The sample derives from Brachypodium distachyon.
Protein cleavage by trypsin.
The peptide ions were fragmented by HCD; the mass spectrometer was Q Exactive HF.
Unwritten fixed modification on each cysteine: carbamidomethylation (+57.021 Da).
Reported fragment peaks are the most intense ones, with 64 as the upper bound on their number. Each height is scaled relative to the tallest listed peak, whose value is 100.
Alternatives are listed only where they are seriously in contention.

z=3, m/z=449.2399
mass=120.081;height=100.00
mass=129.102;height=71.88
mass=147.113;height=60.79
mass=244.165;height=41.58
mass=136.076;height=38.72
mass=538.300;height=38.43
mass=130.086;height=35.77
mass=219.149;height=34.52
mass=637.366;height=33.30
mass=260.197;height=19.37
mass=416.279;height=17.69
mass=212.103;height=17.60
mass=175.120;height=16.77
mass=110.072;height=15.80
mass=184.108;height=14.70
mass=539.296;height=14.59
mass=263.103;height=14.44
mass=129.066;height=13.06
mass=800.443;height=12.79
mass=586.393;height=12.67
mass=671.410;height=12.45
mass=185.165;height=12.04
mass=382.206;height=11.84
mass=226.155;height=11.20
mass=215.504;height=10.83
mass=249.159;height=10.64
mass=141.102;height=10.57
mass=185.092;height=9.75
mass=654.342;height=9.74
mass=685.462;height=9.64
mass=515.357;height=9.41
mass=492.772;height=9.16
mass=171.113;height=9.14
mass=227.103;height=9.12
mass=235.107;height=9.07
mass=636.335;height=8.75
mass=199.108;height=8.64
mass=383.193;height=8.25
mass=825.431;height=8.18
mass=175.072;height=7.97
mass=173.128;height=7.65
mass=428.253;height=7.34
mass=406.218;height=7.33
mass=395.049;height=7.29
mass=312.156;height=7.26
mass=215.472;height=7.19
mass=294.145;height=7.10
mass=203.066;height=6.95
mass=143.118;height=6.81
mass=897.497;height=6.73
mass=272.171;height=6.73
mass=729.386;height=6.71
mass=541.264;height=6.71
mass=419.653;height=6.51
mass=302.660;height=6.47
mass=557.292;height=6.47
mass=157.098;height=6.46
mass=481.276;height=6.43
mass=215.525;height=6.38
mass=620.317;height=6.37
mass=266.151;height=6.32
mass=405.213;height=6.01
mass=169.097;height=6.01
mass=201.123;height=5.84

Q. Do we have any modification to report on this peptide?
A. Nope.

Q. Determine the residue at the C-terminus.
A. Residue: lysine (K).

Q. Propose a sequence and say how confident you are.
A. VFDSPEGEKIPK (high)

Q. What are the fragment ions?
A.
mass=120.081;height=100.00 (F immonium)
mass=129.102;height=71.88 (y1-H2O)
mass=147.113;height=60.79 (y1)
mass=244.165;height=41.58 (y2)
mass=136.076;height=38.72 (?)
mass=538.300;height=38.43 (?)
mass=130.086;height=35.77 (y1-NH3)
mass=219.149;height=34.52 (a2)
mass=637.366;height=33.30 (?)
mass=260.197;height=19.37 (?)
mass=416.279;height=17.69 (?)
mass=212.103;height=17.60 (?)
mass=175.120;height=16.77 (?)
mass=110.072;height=15.80 (?)
mass=184.108;height=14.70 (?)
mass=539.296;height=14.59 (?)
mass=263.103;height=14.44 (?)
mass=129.066;height=13.06 (?)
mass=800.443;height=12.79 (?)
mass=586.393;height=12.67 (?)
mass=671.410;height=12.45 (y6)
mass=185.165;height=12.04 (?)
mass=382.206;height=11.84 (?)
mass=226.155;height=11.20 (y2-H2O)
mass=215.504;height=10.83 (?)
mass=249.159;height=10.64 (?)
mass=141.102;height=10.57 (?)
mass=185.092;height=9.75 (?)
mass=654.342;height=9.74 (int PEGEKI)
mass=685.462;height=9.64 (?)
mass=515.357;height=9.41 (?)
mass=492.772;height=9.16 (y9^2+)
mass=171.113;height=9.14 (?)
mass=227.103;height=9.12 (?)
mass=235.107;height=9.07 (?)
mass=636.335;height=8.75 (?)
mass=199.108;height=8.64 (?)
mass=383.193;height=8.25 (?)
mass=825.431;height=8.18 (?)
mass=175.072;height=7.97 (?)
mass=173.128;height=7.65 (?)
mass=428.253;height=7.34 (int GEKI)
mass=406.218;height=7.33 (?)
mass=395.049;height=7.29 (?)
mass=312.156;height=7.26 (?)
mass=215.472;height=7.19 (?)
mass=294.145;height=7.10 (?)
mass=203.066;height=6.95 (?)
mass=143.118;height=6.81 (?)
mass=897.497;height=6.73 (y8)
mass=272.171;height=6.73 (?)
mass=729.386;height=6.71 (?)
mass=541.264;height=6.71 (int PEGEK)
mass=419.653;height=6.51 (?)
mass=302.660;height=6.47 (?)
mass=557.292;height=6.47 (?)
mass=157.098;height=6.46 (?)
mass=481.276;height=6.43 (?)
mass=215.525;height=6.38 (?)
mass=620.317;height=6.37 (?)
mass=266.151;height=6.32 (?)
mass=405.213;height=6.01 (?)
mass=169.097;height=6.01 (?)
mass=201.123;height=5.84 (?)